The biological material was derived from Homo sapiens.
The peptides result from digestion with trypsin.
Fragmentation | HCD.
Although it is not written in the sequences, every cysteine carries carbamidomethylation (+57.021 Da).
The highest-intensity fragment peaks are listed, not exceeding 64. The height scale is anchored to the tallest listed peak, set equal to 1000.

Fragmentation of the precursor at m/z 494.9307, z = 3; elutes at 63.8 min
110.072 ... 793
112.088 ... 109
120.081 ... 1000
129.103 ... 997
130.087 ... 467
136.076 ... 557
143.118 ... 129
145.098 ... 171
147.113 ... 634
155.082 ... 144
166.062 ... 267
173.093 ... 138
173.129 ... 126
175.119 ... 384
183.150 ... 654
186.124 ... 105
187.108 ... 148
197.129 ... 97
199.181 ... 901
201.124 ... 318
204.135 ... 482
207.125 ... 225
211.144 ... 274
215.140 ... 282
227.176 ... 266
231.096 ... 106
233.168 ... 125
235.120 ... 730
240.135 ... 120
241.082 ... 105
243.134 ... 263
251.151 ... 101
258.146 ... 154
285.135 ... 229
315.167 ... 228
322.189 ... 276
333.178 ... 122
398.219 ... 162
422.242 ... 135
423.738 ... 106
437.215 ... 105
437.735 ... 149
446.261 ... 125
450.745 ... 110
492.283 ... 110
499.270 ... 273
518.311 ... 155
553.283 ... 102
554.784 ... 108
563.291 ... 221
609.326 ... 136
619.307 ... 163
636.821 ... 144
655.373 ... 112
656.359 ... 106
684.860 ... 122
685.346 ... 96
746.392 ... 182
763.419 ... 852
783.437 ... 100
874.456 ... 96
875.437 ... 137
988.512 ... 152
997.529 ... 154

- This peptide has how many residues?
  Length: 12 residues.

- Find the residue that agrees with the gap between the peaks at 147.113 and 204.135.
  The separation is 57.022, consistent with glycine (G) at residue mass 57.021.

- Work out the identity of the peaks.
  y1 = 147.113, y2 = 204.135, y3 = 333.178, y4 = 446.261, y5 = 609.326, y6 = 746.392, y7 = 875.437, y8 = 988.512, y9^2 = 563.291, y10^2 = 636.821, b2 = 211.144, b7 = 874.456, b7^2 = 437.735, y1-H2O = 129.103, y1-NH3 = 130.087, y2-H2O = 186.124, y2-NH3 = 187.108, y3-H2O = 315.167, y9-NH3^2 = 554.784, y11-NH3^2 = 684.860, a2 = 183.150, internal LE-CO = 215.140, internal LE = 243.134, internal HL = 251.151, internal FH = 285.135, internal LFH = 398.219, imm H = 110.072, imm F = 120.081, imm Y = 136.076

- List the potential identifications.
  1. PLFHLEHYIEGK (0.98)

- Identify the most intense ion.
  The signal at m/z 120.081 is annotated imm F: the immonium ion of phenylalanine.

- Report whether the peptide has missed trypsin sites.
  Count: 0.

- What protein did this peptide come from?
  Eukaryotic elongation factor 2 kinase (EEF2K, O00418), residues 224 to 235.